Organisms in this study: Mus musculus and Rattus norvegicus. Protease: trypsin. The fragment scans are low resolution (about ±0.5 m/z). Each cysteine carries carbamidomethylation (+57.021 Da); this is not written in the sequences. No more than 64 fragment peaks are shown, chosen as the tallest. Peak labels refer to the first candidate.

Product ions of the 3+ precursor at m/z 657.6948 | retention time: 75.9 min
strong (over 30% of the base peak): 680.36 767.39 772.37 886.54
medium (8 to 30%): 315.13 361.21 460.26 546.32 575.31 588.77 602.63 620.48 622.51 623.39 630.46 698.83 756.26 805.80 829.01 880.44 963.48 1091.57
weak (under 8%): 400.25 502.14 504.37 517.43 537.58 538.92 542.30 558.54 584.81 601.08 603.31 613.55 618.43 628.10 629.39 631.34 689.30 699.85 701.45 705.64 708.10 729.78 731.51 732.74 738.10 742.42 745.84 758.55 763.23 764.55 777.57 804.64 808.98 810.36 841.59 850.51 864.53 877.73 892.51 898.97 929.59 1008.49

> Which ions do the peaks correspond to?
y15 2+ (886.54), y7 (767.39), y6 (680.36), y13 2+ (772.37), y5 (623.39), y8 (880.44), y4 (460.26), y14 2+ (829.01), b13 2+ (756.26), y12 2+ (698.83), b9 (1091.57), b14 2+ (805.80), b9 2+ (546.32), b8 (963.48), b3 (315.13), b5 (575.31), y3 (361.21), y9 (1008.49), b16 2+ (898.97), a4 (400.25), b7 (850.51)

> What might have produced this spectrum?
AQDIFKFLQISGYVVSR [0.99]

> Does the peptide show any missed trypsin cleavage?
The count is 1, after K6.

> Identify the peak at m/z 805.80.
What appears at m/z 805.80 is b14 2+, namely the first 14 residues (AQDIFKFLQISGYV), charge 2+.

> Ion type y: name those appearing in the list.
y3, y4, y5, y6, y7, y8, y9, y12, y13, y14 and y15.